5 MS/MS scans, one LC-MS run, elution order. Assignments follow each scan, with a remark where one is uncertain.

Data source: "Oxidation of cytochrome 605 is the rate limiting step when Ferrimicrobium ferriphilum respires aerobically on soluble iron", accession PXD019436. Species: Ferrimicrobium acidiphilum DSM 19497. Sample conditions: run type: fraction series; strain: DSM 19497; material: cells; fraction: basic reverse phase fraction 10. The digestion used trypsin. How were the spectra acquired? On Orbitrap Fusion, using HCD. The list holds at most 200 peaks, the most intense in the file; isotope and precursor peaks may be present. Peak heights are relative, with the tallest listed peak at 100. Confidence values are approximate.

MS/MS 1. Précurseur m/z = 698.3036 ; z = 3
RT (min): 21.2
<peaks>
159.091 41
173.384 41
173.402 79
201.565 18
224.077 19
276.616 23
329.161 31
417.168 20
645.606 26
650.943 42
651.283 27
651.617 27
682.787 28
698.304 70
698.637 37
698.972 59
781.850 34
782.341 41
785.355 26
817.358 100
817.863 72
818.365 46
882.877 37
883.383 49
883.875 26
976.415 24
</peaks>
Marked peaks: 781.850 y(15)++, 817.358 y(16)++, 882.877 y(17)++, 650.943 y(18)+++, 329.161 b(3), 785.355 y(16)-CH4SO++, 698.304 p+++, 159.091 Imm-W, 651.283 y(18)+++ iso1, 651.617 y(18)+++ iso2, 698.637 p+++ iso1, 698.972 p+++ iso2, 817.863 y(16)++ iso1, 818.365 y(16)++ iso2, 883.383 y(17)++ iso1
Call: AAWMAAQGHSFSHGEGSM[+15.9949]SK
Confidence: low, 60%
Also possible: anything else - low, 40%

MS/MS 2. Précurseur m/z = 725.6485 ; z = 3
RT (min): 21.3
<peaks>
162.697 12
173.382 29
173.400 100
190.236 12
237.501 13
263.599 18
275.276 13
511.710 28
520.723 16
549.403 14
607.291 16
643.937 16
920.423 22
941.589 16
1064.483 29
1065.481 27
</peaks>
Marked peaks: 607.291 y(6), 920.423 y(10), 1064.483 y(12), 1065.481 y(12) iso1
Call: M[+15.9949]AGGVM[+15.9949]TC[+57.0215]VTAGSGANAC[+57.0215]GSGVK
Confidence: low, 60%
Also possible: anything else - low, 40%

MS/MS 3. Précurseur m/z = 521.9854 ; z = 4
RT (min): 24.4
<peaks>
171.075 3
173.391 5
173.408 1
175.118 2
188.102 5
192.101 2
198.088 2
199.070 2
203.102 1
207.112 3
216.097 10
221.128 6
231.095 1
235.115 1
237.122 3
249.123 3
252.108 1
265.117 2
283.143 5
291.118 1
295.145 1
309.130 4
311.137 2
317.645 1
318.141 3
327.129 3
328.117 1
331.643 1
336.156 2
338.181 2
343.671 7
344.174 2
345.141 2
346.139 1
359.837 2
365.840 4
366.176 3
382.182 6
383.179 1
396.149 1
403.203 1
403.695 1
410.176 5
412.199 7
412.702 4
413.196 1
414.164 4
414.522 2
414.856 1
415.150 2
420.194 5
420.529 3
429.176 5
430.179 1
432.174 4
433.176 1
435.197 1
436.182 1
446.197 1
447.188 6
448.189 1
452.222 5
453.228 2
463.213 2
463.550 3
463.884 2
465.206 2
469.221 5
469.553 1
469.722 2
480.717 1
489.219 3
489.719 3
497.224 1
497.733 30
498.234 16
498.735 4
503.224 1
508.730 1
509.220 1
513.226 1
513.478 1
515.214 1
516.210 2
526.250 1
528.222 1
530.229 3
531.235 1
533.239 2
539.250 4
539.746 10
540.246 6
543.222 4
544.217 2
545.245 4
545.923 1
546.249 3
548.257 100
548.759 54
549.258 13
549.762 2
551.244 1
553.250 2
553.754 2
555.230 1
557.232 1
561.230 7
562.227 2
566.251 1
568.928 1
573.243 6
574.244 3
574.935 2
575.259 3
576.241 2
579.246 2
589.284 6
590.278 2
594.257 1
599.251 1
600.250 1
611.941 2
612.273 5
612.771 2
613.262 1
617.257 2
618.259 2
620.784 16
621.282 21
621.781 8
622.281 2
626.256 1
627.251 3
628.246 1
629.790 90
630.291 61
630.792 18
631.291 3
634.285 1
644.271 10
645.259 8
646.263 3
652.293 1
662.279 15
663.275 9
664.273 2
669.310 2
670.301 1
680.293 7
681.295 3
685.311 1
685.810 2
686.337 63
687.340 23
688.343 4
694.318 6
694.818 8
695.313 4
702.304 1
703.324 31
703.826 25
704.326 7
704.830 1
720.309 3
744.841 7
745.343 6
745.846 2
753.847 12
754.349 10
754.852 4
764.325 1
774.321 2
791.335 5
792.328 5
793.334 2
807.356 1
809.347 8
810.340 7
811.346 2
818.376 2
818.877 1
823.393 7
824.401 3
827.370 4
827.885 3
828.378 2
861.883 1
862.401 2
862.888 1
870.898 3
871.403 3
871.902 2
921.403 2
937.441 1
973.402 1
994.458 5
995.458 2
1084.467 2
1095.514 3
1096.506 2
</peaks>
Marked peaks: nothing assigned
Call: not identified

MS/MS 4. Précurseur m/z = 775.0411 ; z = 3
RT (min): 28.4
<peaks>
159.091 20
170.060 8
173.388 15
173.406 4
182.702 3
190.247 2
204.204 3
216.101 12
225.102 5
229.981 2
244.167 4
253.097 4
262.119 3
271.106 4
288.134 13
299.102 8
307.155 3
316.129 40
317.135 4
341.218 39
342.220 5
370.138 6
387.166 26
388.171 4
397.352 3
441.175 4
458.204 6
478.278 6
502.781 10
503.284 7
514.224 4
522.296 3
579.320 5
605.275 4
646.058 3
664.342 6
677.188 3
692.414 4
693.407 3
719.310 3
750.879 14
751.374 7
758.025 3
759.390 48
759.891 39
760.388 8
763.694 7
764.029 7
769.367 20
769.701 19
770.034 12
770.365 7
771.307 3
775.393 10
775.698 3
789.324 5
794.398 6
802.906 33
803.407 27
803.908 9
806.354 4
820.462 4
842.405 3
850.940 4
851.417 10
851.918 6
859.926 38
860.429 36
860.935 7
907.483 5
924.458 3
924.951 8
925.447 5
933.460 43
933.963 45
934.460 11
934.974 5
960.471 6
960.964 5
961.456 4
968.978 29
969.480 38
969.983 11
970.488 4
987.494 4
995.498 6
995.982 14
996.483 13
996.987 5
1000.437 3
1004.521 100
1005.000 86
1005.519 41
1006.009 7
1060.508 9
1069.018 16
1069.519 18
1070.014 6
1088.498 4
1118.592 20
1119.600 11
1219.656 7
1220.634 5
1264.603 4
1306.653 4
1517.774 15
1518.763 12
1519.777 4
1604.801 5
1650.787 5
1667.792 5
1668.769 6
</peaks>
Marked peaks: 244.167 y(2), 341.218 y(3), 478.278 y(4), 579.320 y(5), 692.414 y(6), 820.462 y(7), 502.781 y(9)++, 1118.592 y(10), 1219.656 y(11), 1306.653 y(12), 1517.774 y(14), 759.390 y(14)++, 1604.801 y(15), 802.906 y(15)++, 859.926 y(16)++, 933.460 y(17)++, 968.978 y(18)++, 1069.018 y(20)++, 316.129 b(2), 387.166 b(3), 458.204 b(4), 605.275 b(5), 719.310 b(6), 806.354 b(7), 750.879 y(14)-NH3++, 794.398 y(15)-NH3++, 851.417 y(16)-NH3++, 924.458 y(17)-H2O++, 924.951 y(17)-NH3++, 960.471 y(18)-NH3++, 995.498 y(19)-H2O++, 995.982 y(19)-NH3++, 1060.508 y(20)-NH3++, 789.324 b(7)-NH3, 288.134 a(2), 769.367 p-NH3+++, 262.119 int FN, 514.224 int PNSTN, 664.342 int PSQLTH, 159.091 Imm-W, 317.135 b(2) iso1, 342.220 y(3) iso1, 388.171 b(3) iso1, 503.284 y(9)++ iso1, 751.374 y(14)-NH3++ iso1, 759.891 y(14)++ iso1, 760.388 y(14)++ iso2, 769.701 p-NH3+++ iso1, 770.034 p-NH3+++ iso2, 770.365 p-NH3+++ iso3, 803.407 y(15)++ iso1, 803.908 y(15)++ iso2, 851.918 y(16)-NH3++ iso1, 860.429 y(16)++ iso1, 860.935 y(16)++ iso2, 925.447 y(17)-NH3++ iso1, 933.963 y(17)++ iso1, 934.460 y(17)++ iso2, 960.964 y(18)-NH3++ iso1, 969.480 y(18)++ iso1, 969.983 y(18)++ iso2, 970.488 y(18)++ iso3, 996.483 y(19)-NH3++ iso1, 996.987 y(19)-NH3++ iso2, 1069.519 y(20)++ iso1, 1070.014 y(20)++ iso2, 1119.600 y(10) iso1
Call: WEAAFNSPNSTNPSQLTHPPK
Confidence: very high, 99%
Mass error: -0.6 ppm | Backbone bonds with an ion: 17 of 20

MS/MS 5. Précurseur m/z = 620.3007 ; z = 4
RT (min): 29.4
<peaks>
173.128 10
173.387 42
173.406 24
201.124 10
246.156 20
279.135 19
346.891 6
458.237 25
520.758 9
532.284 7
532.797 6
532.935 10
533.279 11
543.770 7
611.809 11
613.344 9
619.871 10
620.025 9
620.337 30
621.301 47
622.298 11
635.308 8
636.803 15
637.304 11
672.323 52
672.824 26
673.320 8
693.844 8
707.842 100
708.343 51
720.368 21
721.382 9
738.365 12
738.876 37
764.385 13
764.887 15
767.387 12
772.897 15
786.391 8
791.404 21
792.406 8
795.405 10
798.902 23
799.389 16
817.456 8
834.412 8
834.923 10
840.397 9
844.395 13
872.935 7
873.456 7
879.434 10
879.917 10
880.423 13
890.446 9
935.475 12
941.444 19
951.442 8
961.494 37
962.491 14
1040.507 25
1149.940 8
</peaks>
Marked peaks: 246.156 y(2), 458.237 y(4), 720.368 y(6), 791.404 y(7), 951.442 y(8), 543.770 b(11)++, 636.803 b(13)++, 672.323 b(14)++, 707.842 b(15)++, 764.385 b(16)++, 844.395 b(17)++, 879.917 b(18)++, 941.444 y(18)-H2O++, 637.304 b(13)++ iso1, 672.824 b(14)++ iso1, 673.320 b(14)++ iso2, 708.343 b(15)++ iso1, 764.887 b(16)++ iso1, 792.406 y(7) iso1, 880.423 b(18)++ iso1
Call: IGSSHPDHLAAGEAALC[+57.0215]AVYPDAR
Confidence: high, 90%
Mass error: -0.8 ppm | Backbone bonds with an ion: 9 of 23